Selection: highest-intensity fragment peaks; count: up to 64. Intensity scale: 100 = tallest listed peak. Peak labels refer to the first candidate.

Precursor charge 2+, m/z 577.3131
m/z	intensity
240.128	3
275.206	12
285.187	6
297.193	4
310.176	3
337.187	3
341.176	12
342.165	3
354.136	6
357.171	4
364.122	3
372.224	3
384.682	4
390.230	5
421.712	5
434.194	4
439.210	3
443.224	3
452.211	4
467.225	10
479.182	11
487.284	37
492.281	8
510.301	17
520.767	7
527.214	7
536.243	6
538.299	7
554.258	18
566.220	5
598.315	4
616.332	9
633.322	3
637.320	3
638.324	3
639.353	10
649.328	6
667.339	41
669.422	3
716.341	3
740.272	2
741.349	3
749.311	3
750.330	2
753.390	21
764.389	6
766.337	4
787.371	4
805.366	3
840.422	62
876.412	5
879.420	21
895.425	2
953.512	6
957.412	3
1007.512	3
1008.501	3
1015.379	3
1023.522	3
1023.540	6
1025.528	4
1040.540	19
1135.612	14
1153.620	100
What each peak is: 275.21 -> y2 +KK; 390.23 -> y3 +D; 487.28 -> y4 +P; 616.33 -> y5 +E; 753.39 -> y6 +H; 840.42 -> y7 +S; 953.51 -> y8 +L; 1040.54 -> y9 +S; 520.77 -> y9++; 538.30 -> b5; 667.34 -> b6 +E; 764.39 -> b7 +P; 879.42 -> b8 +D; 1007.51 -> b9 +K; 372.22 -> y3-H2O; 598.32 -> y5-H2O; 1023.52 -> y9-NH3; 649.33 -> b6-H2O; 510.30 -> a5; 1153.62 -> precursor; 467.23 -> int LSHE
Possible identities:
1. LSLSHEPDKK (99%)
PTMs: none
Molecular formula: C50H84N14O17
Calculated mass: 1152.6139 Da
Share of listed intensity explained: 66%
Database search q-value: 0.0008
Species: Mus musculus
Peptide ends: one end was not made by the enzyme

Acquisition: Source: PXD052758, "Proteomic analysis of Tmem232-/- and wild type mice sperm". The biological source of the sample is Mus musculus. Sample conditions: material: sperm from caudal epididymis; time: 8 weeks old; multiplexed genotypes: Tmem232 knockout and wild type. For digestion, trypsin was used. Source instrument: timsTOF Pro. Multiply charged fragments may be listed at their singly charged m/z, since the data were charge-deconvoluted.